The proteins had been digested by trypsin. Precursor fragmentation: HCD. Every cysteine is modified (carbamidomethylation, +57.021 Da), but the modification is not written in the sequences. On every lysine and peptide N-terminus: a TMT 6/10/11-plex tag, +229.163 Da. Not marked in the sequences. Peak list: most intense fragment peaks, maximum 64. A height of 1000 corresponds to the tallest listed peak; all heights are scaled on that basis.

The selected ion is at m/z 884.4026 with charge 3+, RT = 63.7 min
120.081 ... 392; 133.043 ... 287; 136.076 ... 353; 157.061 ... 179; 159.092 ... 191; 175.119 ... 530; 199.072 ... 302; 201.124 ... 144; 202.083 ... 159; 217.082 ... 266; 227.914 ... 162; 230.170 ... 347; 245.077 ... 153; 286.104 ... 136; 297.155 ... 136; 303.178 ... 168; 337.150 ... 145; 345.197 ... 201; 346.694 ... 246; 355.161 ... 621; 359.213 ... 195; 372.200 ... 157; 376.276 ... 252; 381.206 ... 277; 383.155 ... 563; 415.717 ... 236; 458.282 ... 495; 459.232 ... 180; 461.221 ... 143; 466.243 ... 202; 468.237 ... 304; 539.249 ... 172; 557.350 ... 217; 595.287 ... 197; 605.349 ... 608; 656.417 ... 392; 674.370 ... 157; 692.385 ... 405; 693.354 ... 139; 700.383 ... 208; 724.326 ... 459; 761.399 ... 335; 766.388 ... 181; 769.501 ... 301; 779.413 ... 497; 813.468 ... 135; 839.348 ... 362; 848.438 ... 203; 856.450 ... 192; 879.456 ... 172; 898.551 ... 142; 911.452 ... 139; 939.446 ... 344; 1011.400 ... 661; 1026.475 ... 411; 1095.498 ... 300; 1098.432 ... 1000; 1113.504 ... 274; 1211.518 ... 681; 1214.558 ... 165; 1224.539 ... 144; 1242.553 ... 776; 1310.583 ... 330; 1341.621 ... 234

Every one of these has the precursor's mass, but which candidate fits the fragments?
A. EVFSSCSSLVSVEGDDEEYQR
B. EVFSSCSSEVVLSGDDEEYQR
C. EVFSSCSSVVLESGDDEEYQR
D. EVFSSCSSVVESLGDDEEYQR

It's B: EVFSSCSSEVVLSGDDEEYQR. Matched b and y fragment ions: 15 for A, 20 for B, 16 for C and 16 for D.

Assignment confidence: firm
Peak annotations: 1098.432 (y9) | 1242.553 (b9) | 1211.518 (y10) | 1011.400 (y8) | 605.349 (b3) | 175.119 (y1) | 779.413 (b5) | 458.282 (b2) | 724.326 (y5) | 1026.475 (b7) | 692.385 (b4) | 120.081 (imm(F)) | 839.348 (y6) | 136.076 (imm(Y)) | 230.170 (whole tag) | 939.446 (b6) | 761.399 (b5-H2O) | 1310.583 (y11) | 199.072 (SE-H2O internal) | 1095.498 (b8-H2O) | 133.043 (imm(C(cam))) | 1113.504 (b8) | 217.082 (SE internal) | 1341.621 (b10) | 466.243 (y3) | 595.287 (y4) | 359.213 (b1) | 303.178 (y2) | 1214.558 (a9) | 674.370 (b4-H2O) | 245.077 (DE internal) | 1224.539 (b9-H2O) | 201.124 (LS internal) | 911.452 (a6)